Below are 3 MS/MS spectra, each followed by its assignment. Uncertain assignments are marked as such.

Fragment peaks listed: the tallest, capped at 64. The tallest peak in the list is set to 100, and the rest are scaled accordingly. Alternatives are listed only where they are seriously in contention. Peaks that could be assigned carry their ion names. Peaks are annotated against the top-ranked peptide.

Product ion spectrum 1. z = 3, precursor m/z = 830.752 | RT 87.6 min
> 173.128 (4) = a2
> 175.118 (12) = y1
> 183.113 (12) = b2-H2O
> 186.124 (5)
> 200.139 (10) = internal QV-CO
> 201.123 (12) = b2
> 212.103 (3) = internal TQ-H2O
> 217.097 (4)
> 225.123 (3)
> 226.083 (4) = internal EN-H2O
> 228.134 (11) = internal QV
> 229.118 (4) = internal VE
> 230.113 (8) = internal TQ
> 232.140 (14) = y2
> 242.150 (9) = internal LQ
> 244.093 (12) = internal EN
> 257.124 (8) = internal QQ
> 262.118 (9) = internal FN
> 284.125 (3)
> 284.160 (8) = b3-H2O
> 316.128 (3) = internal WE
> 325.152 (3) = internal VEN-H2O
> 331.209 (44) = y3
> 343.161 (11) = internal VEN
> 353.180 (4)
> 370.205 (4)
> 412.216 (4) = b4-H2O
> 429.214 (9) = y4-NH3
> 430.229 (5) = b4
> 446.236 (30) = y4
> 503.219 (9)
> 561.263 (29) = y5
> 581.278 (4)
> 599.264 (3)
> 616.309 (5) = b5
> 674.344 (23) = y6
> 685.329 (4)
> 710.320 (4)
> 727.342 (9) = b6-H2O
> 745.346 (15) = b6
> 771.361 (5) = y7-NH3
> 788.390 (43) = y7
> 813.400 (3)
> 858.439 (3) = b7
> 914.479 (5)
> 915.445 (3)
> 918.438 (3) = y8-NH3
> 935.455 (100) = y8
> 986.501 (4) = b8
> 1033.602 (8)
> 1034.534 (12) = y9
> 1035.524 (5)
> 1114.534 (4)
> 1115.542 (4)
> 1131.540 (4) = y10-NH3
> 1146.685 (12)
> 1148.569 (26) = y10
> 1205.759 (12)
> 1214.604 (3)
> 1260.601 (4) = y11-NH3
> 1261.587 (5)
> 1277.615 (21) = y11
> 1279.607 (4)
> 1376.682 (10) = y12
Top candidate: ISTQWELQQVENVFNIDDVGR
Match probability: 75%
Competing matches: something else - 25%

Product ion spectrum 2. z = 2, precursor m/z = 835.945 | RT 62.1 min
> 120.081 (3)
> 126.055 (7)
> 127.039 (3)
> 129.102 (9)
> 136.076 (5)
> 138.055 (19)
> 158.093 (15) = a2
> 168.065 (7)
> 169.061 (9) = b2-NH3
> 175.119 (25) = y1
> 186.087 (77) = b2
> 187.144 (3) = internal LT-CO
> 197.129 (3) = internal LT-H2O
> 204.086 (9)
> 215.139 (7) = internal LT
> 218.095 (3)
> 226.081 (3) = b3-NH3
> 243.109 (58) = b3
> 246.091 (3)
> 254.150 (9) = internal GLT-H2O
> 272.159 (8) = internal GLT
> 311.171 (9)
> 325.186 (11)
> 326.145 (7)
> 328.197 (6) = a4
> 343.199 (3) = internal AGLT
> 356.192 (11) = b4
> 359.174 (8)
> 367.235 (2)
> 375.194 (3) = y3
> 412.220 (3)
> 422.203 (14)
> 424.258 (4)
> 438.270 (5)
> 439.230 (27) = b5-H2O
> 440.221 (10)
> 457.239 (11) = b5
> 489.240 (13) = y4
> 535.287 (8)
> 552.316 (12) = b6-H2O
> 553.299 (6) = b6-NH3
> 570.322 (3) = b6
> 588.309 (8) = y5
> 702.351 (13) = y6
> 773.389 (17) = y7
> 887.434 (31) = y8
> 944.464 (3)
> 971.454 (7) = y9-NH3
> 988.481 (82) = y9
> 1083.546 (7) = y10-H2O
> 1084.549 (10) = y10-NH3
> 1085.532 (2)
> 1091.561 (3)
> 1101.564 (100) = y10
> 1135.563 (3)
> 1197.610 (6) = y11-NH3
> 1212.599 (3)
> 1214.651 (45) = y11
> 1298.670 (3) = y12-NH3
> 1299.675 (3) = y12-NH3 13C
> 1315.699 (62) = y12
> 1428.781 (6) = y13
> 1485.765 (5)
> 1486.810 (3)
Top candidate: NAGLTILTNANVNAER
Match probability: 75%
Competing matches: something else - 25%

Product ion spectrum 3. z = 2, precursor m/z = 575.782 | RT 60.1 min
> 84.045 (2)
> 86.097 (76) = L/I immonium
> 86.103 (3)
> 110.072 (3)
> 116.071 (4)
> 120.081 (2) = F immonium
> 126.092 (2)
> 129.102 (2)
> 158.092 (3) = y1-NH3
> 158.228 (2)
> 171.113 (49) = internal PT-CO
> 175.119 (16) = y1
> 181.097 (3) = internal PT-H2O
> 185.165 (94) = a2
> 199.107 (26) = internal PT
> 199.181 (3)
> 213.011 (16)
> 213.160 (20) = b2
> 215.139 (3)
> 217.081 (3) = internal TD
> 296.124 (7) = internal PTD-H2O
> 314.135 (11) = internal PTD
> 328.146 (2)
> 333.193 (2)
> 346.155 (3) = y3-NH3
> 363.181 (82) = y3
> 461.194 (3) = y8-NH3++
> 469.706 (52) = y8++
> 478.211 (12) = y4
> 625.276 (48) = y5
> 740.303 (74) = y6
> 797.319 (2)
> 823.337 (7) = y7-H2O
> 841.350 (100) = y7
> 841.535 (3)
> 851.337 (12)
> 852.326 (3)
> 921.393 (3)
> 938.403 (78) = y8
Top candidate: LVPTDFDGMR
Match probability: 75%
Competing matches: something else - 25%

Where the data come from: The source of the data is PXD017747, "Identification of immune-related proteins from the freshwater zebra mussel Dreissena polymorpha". The sample was sourced from Dreissena polymorpha. Peptides were produced with trypsin as the protease. MS used: Q Exactive HF.